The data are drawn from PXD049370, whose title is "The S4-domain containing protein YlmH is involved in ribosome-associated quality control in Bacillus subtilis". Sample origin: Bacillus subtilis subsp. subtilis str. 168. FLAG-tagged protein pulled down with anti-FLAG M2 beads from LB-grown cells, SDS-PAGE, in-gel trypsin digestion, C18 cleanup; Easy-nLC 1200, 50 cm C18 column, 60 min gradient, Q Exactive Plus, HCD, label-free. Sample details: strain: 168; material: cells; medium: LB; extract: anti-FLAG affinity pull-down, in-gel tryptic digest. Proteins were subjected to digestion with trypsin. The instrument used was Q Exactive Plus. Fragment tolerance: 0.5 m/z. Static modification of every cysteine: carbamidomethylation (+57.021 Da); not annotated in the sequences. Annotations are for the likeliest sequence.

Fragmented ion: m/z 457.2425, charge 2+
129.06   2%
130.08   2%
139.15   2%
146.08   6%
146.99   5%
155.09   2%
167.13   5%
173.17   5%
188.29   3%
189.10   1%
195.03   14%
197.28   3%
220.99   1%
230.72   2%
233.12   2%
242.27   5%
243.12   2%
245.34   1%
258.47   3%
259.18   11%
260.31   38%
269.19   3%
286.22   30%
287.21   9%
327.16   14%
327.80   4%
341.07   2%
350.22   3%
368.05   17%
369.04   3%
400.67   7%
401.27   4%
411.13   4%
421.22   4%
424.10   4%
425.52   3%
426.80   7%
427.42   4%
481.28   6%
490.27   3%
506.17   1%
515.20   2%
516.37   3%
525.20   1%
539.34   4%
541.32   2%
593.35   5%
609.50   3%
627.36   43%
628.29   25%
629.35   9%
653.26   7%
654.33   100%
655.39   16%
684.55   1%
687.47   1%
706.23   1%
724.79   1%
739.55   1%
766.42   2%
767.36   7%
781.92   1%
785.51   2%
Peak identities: y2 +IK 260.31 | y4 +DD 490.27 | y5 +H 627.36 | b2 +[Delta:H(2)C(2)]-LF 287.21 | b4 +HD 539.34 | b5 +D 654.33 | b6 +I 767.36 | y1-H2O 129.06 | y2-H2O 242.27 | b2-H2O 269.19 | a2 259.18 | b5 M+1 655.39
What it could be:
- [Delta:H(2)C(2)]-LFHDDIK	75%